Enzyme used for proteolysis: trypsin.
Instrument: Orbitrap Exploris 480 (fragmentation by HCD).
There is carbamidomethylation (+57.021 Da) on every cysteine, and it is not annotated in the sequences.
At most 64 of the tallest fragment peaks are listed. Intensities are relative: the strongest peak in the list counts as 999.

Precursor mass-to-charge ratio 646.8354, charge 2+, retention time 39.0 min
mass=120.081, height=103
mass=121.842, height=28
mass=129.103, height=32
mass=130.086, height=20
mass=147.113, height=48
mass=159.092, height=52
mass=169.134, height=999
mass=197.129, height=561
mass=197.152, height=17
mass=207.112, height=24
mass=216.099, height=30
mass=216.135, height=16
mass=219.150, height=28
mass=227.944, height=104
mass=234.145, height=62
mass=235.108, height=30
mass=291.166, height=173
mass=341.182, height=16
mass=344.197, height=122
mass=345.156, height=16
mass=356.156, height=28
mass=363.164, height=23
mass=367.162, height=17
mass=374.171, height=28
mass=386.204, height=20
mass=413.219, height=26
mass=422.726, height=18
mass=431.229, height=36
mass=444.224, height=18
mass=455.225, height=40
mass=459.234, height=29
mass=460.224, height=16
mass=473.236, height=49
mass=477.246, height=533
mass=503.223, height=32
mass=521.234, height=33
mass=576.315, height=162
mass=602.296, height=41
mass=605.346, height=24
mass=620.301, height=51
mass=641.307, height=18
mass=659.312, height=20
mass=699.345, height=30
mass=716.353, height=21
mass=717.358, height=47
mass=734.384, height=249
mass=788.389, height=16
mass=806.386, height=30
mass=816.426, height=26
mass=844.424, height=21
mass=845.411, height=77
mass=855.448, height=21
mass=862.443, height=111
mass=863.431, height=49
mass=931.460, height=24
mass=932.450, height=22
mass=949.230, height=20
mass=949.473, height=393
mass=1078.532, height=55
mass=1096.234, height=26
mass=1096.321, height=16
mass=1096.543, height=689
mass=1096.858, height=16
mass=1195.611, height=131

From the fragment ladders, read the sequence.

Precursor neutral mass is 1291.656 Da (m/z 646.8354, charge state 2+).

Reading the y ions from the C-terminus, with water plus a proton (19.018) as the start:
y1 147.113: +128.095 = K
y2 234.145: +87.032 = S
y3 291.166: +57.021 = G
y4 477.246: +186.080 = W
y5 576.315: +99.069 = V
y7 734.384: +158.069 = perhaps A + S, or G + T (order unknown)
y8 862.443: +128.059 = Q
y9 949.473: +87.030 = S
y10 1096.543: +147.070 = F
y11 1195.611: +99.068 = V
MH+ minus the last y ion: 97.05 = P

b ions, from the N-terminus, starting at a proton (1.007):
b2 197.129: +196.122 = perhaps P + V (order unknown)
b3 344.197: +147.068 = F
b4 431.229: +87.032 = S
b? 717.358: +286.129 = an unassigned stretch
b? 816.426: +99.068 = V

The steps fix PVFSQ<gap 158.069>VWGSK, where a mass stands for residues that they leave open.

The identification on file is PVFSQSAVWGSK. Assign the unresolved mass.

The gap of 158.069 is SA, calculated 158.069.
Whole peptide: calculated 1291.656 Da, measured 1291.656.

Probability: 99%
Explained peaks: y1 = 147.113, y2 = 234.145, y3 = 291.166, y4 = 477.246, y5 = 576.315, y7 = 734.384, y8 = 862.443, y9 = 949.473, y10 = 1096.543, y11 = 1195.611, b2 = 197.129, b3 = 344.197, b4 = 431.229, b7 = 717.358, b8 = 816.426, y1-H2O = 129.103, y1-NH3 = 130.086, y2-H2O = 216.135, y4-H2O = 459.234, y4-NH3 = 460.224, y8-H2O = 844.424, y8-NH3 = 845.411, y9-H2O = 931.460, y9-NH3 = 932.450, y10-H2O = 1078.532, b4-H2O = 413.219, b7-H2O = 699.345, a2 = 169.134, int. FS-CO = 207.112, int. SQ = 216.099, int. FS = 235.108, int. FSQ-H2O = 345.156, int. FSQ = 363.164, int. QSAV = 386.204, int. SAVW = 444.224, imm(F) = 120.081, imm(W) = 159.092